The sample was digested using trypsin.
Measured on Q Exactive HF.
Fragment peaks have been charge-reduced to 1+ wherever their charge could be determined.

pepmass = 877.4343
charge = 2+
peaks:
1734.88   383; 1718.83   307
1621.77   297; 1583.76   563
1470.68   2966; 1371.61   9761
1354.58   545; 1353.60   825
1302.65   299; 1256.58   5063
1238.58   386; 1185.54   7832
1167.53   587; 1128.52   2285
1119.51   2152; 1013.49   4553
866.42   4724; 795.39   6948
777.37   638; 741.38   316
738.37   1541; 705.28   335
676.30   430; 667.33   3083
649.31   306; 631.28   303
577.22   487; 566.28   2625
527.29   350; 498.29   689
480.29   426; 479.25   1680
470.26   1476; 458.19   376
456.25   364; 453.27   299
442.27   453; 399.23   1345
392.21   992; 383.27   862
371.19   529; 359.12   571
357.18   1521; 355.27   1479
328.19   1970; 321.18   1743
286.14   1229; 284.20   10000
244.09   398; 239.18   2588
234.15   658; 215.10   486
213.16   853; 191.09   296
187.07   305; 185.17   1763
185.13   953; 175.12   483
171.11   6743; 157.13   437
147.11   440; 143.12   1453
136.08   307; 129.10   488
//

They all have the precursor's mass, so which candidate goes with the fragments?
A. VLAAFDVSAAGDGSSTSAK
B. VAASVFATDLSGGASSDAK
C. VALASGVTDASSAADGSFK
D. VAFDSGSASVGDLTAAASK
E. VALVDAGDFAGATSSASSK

The answer is VALVDAGDFAGATSSASSK, option E.

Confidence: very strong
What each peak is:
129.10 → y1-H2O
143.12 → a2
147.11 → y1
157.13 → internal AL-CO
171.11 → b2
185.13 → internal AL
185.17 → internal LV-CO
187.07 → internal DA
213.16 → internal LV
215.10 → internal VD
234.15 → y2
244.09 → internal DAG
284.20 → b3
286.14 → internal VDA
321.18 → y3
328.19 → internal LVD
355.27 → a4
359.12 → internal DAGD
383.27 → b4
392.21 → y4
399.23 → internal ALVD
479.25 → y5
480.29 → b5-H2O
498.29 → b5
566.28 → y6
649.31 → y7-H2O
667.33 → y7
738.37 → y8
741.38 → b8
777.37 → y9-H2O
795.39 → y9
866.42 → y10
1013.49 → y11
1128.52 → y12
1167.53 → y13-H2O
1185.54 → y13
1238.58 → y14-H2O
1256.58 → y14
1353.60 → y15-H2O
1354.58 → y15-NH3
1371.61 → y15
1470.68 → y16
1583.76 → y17